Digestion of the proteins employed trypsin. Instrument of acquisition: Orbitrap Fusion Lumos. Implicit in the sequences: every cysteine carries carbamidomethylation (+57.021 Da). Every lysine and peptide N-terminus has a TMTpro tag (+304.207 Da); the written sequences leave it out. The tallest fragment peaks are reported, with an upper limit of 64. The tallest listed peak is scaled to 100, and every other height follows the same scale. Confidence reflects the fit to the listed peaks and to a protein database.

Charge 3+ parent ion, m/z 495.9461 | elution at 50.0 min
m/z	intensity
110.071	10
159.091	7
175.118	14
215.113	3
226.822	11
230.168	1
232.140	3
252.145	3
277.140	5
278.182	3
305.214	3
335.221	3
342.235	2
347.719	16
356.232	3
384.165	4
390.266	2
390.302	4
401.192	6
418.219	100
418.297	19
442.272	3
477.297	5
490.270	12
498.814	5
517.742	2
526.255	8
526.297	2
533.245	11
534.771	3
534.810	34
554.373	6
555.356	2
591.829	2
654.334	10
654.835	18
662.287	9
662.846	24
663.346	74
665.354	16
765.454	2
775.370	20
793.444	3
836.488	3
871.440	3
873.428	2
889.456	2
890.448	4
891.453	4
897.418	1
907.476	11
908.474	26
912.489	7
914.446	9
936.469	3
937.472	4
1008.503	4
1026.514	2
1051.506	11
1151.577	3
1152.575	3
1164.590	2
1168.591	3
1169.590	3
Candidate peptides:
  IHRLEDWGR	0.99
Molecular formula: C60[13C]7H105N19[15N]2O17; Precursor error: -0.5 ppm; Measured neutral mass: 1484.816 Da; Order taken from the database: none
Matched peaks:
ion	m/z
immonium H	110.071
immonium W	159.091
y1	175.118
y2-NH3	215.113
y2	232.140
b2²⁺	278.182
cleaved tag	305.214
b3-NH3²⁺	347.719
b3²⁺	356.232
a1	390.302
y3-NH3	401.192
y3	418.219
b1	418.297
b5²⁺	477.297
parent-NH3³⁺	490.270
y8-NH3²⁺	526.255
b6-NH3²⁺	526.297
y4	533.245
y8²⁺	534.771
b6²⁺	534.810
b2	555.356
y5	662.287
y6	775.370
y7-NH3	914.446
y8-NH3	1051.506